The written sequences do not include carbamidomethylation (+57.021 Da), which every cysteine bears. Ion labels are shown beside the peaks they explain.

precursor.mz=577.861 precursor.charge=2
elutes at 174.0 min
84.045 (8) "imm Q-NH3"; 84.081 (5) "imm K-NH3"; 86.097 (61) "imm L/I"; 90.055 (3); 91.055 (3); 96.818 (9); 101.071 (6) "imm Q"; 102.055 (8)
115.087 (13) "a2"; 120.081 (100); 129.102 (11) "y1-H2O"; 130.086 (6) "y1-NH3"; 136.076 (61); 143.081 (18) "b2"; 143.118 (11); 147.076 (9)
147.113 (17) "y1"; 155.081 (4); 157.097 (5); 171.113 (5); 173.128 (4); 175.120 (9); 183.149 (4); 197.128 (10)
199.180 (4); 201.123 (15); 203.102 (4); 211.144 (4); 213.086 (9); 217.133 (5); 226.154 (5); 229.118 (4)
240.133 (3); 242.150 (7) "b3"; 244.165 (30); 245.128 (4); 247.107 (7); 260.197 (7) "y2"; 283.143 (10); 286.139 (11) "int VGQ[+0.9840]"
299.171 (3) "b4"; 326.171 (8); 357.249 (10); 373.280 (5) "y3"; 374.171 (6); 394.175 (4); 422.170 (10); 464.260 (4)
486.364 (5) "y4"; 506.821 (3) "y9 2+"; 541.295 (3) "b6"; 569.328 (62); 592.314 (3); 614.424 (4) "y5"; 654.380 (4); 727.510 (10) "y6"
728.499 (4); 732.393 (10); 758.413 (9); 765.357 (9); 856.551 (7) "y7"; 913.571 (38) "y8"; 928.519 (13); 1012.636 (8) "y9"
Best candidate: AAVGQ[+0.9840]LQLLIK 98%
Chemical formula: C53H95N13O15; Bond coverage: 9 of 10; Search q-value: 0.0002

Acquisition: Conditions of this sample: organism: Synechococcus; treatment: cyanophage infection. Proteolysis: trypsin. Fragmentation: HCD; instrument: Q Exactive.